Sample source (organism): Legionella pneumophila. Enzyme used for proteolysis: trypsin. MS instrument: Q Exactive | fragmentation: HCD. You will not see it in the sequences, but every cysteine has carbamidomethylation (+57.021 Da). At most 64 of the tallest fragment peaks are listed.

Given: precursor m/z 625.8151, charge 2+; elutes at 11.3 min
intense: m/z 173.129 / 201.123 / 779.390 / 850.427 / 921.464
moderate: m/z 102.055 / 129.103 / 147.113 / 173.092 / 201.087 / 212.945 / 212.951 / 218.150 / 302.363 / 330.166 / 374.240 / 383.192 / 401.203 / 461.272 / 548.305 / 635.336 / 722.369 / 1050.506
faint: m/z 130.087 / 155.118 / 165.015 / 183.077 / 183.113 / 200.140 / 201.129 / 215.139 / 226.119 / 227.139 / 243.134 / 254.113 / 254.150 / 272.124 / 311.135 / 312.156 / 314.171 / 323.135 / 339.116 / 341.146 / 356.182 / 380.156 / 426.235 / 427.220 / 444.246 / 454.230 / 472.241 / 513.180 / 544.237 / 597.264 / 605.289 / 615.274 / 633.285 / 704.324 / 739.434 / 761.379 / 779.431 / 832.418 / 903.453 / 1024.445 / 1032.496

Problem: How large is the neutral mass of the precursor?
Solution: 1249.616 Da = 2 × (m/z − 1.00728).

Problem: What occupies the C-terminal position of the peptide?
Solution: Lysine, symbol K.

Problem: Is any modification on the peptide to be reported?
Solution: Yes. What should be reported: deamidation on Q3.

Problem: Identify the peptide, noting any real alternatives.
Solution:
1. SLQ[Deamidated]AAGSSSSGVAK 0.99

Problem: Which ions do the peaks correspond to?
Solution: 129.10: y1-H2O, 130.09: y1-NH3, 147.11: y1, 173.09: int Q[Deamidated]A-CO, 173.13: a2, 183.11: b2-H2O, 200.14: y2-H2O, 201.09: int Q[Deamidated]A, 201.12: b2, 215.14: int LQ[Deamidated]-CO, 218.15: y2, 243.13: int LQ[Deamidated], 272.12: int Q[Deamidated]AA, 312.16: b3-H2O, 314.17: int LQ[Deamidated]A, 330.17: b3, 374.24: y4, 383.19: b4-H2O, 401.20: b4, 444.25: y5-NH3, 454.23: b5-H2O, 461.27: y5, 472.24: b5, 548.31: y6, 635.34: y7, 722.37: y8, 761.38: y9-H2O, 779.39: y9, 832.42: y10-H2O, 850.43: y10, 903.45: y11-H2O, 921.46: y11, 1032.50: y12-H2O, 1050.51: y12